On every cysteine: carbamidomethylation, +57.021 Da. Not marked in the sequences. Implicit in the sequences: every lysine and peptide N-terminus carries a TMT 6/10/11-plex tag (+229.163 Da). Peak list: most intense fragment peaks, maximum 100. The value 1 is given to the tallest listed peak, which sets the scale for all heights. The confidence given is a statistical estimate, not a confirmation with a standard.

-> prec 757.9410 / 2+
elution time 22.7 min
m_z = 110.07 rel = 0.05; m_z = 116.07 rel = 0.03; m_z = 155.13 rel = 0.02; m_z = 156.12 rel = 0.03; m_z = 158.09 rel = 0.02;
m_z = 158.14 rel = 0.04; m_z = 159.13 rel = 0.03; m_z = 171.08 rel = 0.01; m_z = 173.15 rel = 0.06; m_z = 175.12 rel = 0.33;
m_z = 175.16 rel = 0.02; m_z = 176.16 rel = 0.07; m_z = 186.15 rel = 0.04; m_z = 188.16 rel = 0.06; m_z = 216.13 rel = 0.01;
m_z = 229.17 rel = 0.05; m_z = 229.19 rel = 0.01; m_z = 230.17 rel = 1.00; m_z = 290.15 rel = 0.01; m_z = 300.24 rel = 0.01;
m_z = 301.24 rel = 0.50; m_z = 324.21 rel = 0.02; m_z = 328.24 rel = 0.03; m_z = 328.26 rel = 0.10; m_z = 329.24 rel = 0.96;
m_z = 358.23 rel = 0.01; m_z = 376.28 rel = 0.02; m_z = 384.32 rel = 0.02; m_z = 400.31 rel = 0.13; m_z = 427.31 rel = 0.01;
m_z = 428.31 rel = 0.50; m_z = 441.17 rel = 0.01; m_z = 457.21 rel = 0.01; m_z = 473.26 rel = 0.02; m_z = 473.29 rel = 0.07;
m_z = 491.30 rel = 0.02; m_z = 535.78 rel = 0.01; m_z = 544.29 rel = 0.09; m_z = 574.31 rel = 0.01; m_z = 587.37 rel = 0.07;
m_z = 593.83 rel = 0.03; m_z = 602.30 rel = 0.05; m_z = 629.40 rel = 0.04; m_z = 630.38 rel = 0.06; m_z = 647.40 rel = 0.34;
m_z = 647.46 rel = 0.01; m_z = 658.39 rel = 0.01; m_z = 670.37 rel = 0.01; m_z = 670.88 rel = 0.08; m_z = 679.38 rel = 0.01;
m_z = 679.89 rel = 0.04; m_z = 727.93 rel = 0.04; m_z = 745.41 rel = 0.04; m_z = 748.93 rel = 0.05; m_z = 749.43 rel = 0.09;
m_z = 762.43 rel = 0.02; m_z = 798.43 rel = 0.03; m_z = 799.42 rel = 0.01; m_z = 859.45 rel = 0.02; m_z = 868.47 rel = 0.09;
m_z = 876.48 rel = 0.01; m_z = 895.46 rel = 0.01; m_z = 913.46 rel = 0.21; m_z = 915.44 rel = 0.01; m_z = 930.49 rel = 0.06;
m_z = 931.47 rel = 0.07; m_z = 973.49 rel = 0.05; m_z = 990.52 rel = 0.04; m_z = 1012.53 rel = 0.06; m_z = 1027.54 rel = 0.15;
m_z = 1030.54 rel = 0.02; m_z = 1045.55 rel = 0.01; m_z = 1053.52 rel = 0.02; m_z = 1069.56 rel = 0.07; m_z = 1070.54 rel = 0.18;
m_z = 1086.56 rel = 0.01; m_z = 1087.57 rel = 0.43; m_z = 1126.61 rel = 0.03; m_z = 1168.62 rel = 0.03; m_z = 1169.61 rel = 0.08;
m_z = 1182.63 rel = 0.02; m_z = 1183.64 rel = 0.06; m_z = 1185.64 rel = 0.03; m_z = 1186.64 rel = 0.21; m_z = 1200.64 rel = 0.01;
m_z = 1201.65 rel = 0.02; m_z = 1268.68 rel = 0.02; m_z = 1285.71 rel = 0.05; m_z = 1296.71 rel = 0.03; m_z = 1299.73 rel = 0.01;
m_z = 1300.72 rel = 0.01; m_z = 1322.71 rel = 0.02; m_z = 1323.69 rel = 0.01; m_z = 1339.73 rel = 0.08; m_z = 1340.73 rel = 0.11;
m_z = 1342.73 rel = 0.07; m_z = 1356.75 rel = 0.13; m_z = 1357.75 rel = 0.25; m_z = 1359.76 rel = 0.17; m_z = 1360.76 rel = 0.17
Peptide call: VVPNNDKDR [0.99]
PTMs: only the fixed ones
Calculated monoisotopic mass: 1513.8618 Da
Explained intensity: 68%
Backbone bonds with an ion: 8 of 8
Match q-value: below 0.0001
Precursor neutral mass: 1513.867 Da
Stretches of unproven order: none
Fragment assignments: {"y1-NH3": 158.09, "y1": 175.12, "whole tag": 230.17, "y2": 290.15, "a1": 301.24, "b1": 329.24, "a2": 400.31, "b2": 428.31, "internal-PNND": 441.17, "internal-DK": 473.29, "y7-NH3++": 535.78, "y7++": 544.29, "y8++": 593.83, "y3-H2O": 629.40, "y3-NH3": 630.38, "y3": 647.40, "b8++": 670.88, "y4-NH3": 745.41, "prec-H2O++": 748.93, "prec-NH3++": 749.43, "y4": 762.43, "internal-PNNDK": 798.43, "y5-NH3": 859.45, "b6": 868.47, "y5": 876.48, "internal-PNNDKD": 913.46, "y6-NH3": 973.49, "y6": 990.52, "y7-H2O": 1069.56, "y7-NH3": 1070.54, "y7": 1087.57, "y8-H2O": 1168.62, "y8-NH3": 1169.61, "y8": 1186.64}

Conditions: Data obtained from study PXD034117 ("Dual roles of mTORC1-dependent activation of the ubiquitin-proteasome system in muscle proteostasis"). This one is from Mus musculus. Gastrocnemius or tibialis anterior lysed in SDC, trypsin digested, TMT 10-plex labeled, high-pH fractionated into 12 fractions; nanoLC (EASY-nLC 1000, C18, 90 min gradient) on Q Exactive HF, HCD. Sample details: material: skeletal muscle. Peptides were generated by digestion with trypsin. For these measurements the instrument was Q Exactive HF.